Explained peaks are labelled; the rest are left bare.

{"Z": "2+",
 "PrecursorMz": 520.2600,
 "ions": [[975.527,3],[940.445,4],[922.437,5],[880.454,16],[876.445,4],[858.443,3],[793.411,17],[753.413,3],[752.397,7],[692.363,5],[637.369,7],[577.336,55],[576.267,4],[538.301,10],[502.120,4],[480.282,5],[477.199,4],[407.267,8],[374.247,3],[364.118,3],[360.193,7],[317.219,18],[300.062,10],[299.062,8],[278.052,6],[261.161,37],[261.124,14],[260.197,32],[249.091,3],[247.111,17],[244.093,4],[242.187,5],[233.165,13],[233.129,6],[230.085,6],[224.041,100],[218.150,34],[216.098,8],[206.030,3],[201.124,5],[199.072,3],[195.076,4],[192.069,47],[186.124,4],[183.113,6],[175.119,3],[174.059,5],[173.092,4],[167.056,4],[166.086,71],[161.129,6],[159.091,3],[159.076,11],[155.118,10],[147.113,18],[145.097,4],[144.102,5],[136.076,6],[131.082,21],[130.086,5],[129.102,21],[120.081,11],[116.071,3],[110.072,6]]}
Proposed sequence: unknown
Neutral mass: 1038.505 Da

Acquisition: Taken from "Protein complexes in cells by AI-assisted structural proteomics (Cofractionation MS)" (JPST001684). Sample origin: Bacillus subtilis subsp. subtilis str. 168. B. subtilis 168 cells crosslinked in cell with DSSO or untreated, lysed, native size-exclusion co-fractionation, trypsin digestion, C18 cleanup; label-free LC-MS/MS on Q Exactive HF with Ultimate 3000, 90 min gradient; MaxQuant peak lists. Proteins were cut into peptides with trypsin.